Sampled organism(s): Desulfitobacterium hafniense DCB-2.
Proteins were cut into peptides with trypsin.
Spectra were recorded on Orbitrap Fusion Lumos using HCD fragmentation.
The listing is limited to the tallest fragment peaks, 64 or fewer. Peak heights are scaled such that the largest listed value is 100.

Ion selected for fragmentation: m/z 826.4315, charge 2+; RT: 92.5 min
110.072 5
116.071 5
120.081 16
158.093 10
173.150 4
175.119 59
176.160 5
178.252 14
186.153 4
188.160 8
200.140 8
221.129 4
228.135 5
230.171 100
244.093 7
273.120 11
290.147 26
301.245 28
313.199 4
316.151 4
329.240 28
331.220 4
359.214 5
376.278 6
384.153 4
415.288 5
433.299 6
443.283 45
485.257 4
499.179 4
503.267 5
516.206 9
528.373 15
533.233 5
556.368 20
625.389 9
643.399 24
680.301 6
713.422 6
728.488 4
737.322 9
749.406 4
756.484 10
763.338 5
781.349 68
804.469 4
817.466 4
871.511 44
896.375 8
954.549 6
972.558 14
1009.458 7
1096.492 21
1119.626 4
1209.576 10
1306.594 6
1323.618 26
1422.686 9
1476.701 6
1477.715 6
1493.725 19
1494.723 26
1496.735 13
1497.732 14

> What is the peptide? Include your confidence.
(+229.16)-VNISLDTFNEDR (0.99)

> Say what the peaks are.
175.12 y1+ +R | 290.15 y2+ +D | 533.23 y4+ +NE | 680.30 y5+ +F | 781.35 y6+ +T | 896.38 y7+ +D | 1009.46 y8+ +L | 1096.49 y9+ +S | 1209.58 y10+ +I | 1323.62 y11+ +N | 329.24 b1+ +(+229.16)-V | 443.28 b2+ +N | 556.37 b3+ +I | 643.40 b4+ +S | 756.48 b5+ +L | 871.51 b6+ +D | 972.56 b7+ +T | 1119.63 b8+ +F | 158.09 y1-NH3+ | 273.12 y2-NH3+ | 516.21 y4-NH3+ | 763.34 y6-H2O+ | 1306.59 y11-NH3+ | 625.39 b4-H2O+ | 954.55 b7-H2O+ | 301.25 a1+ | 415.29 a2+ | 528.37 a3+ | 728.49 a5+ | 200.14 int. NI-CO | 228.14 int. NI | 244.09 int. NE | 316.15 int. SLD | 120.08 F immonium | 230.17 whole tag